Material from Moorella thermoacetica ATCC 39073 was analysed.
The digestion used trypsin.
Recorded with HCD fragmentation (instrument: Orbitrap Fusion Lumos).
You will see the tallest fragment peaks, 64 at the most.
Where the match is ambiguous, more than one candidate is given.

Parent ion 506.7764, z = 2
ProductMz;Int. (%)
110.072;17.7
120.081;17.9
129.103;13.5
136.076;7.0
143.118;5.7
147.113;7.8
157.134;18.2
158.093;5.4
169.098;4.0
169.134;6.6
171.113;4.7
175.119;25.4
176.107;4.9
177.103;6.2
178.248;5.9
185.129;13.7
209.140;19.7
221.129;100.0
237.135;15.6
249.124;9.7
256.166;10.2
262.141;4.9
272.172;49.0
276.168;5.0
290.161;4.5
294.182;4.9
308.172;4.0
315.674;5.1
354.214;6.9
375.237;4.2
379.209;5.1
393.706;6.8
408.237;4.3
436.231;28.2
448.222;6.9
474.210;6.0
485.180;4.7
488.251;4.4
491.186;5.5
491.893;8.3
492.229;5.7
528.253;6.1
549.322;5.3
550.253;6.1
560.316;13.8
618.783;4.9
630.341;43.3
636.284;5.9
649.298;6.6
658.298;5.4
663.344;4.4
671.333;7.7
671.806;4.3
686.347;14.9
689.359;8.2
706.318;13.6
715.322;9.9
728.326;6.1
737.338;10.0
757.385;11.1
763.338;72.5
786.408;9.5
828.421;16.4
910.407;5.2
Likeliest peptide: ALAAGLEDPR
Chance of being right: 99%
Modifications: none
Molecular formula: C43H73N13O15
Theoretical neutral mass: 1011.5349 Da
Precursor mass error: +3.3 ppm
Intensity explained: 21%
Cleavages seen: 5 of 9
Precursor neutral mass: 1011.538 Da
Interpreted peaks: 157.13 is a2, 158.09 is y1-NH3, 175.12 is y1, 185.13 is b2, 256.17 is b3, 272.17 is y2, 686.35 is y6, 757.39 is y7, 828.42 is y8